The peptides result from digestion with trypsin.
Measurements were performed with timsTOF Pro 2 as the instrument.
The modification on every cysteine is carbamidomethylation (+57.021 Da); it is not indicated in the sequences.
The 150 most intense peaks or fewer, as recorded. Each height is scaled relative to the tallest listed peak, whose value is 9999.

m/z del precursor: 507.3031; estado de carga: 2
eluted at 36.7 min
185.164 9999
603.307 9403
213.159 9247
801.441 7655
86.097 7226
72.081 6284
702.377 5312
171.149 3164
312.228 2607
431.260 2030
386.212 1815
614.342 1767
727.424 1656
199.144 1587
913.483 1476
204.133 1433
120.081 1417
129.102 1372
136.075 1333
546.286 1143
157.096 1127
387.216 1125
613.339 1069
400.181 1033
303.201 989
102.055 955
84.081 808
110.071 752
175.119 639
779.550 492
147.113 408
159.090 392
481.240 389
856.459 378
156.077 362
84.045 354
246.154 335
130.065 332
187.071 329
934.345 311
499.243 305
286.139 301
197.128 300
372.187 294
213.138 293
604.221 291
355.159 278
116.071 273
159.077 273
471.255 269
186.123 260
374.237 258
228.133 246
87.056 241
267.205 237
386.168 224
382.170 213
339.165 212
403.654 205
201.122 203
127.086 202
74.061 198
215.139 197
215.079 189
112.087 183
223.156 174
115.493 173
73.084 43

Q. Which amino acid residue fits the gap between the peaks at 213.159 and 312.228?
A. Between the peaks lies a gap of 99.069, matching valine (V), for which the residue mass is 99.068.

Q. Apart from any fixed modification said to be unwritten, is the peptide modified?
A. None.

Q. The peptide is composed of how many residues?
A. Length: 11 residues.

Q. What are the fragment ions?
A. 147.113 -> y1 +K | 204.133 -> y2 +G | 303.201 -> y3 +V | 374.237 -> y4 +A | 431.260 -> y5 +G | 546.286 -> y6 +D | 603.307 -> y7 +G | 702.377 -> y8 +V | 801.441 -> y9 +V | 213.159 -> b2 +LV | 312.228 -> b3 +V | 129.102 -> y1-H2O | 186.123 -> y2-H2O | 185.164 -> a2 | 157.096 -> internal-VG | 171.149 -> internal-VV-CO | 199.144 -> internal-VV | 228.133 -> internal-GAV | 72.081 -> Imm-V | 84.081 -> Imm-K-NH3 | 86.097 -> Imm-L/I | 73.084 -> Imm-V iso1

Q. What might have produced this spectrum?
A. LVVVGDGAVGK, probability 99%

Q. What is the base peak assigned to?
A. m/z 185.164 is due to a2, that is, the first 2 residues (LV), charge 1+, minus CO.

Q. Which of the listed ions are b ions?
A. b2 and b3.

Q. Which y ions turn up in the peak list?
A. y1, y2, y3, y4, y5, y6, y7, y8 and y9.